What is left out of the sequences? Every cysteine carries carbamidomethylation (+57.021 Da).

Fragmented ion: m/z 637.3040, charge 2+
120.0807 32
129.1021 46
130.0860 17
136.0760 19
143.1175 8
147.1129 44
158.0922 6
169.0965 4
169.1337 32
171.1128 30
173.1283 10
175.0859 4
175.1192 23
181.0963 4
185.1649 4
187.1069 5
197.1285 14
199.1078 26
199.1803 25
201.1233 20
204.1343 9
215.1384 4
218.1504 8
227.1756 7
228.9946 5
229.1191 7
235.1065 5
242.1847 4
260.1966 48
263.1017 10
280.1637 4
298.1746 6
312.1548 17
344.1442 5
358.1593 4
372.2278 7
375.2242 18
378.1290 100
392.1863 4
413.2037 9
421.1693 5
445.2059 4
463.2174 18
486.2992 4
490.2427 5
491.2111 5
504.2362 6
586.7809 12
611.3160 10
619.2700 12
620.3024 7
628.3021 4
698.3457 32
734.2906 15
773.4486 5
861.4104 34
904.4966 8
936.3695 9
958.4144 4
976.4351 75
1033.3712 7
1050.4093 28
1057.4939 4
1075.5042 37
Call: TPVDYSTTFSR - confident
Monoisotopic mass: 1272.5986 Da; Error: -4.1 ppm; Explained intensity: 39%; Bonds covered: 7 of 10
Fragment assignments: 976.4351 y8+; 1075.5042 y9+; 861.4104 y7+; 698.3457 y6+; 120.0807 imm. F; 171.1128 a2+; 199.1078 b2+; 175.1192 y1+; 136.0760 imm. Y; 312.1548 PVD internal; 586.7809 y10++; 611.3160 y5+; 413.2037 b4+; 298.1746 b3+; 158.0922 y1-NH3+; 958.4144 y8-H2O+; 280.1637 b3-H2O+; 628.3021 parent-H2O++; 181.0963 b2-H2O+; 1057.4939 y9-H2O+

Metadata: The digestion used trypsin. Peptides were fragmented with HCD and the spectra were recorded on Orbitrap Exploris 480.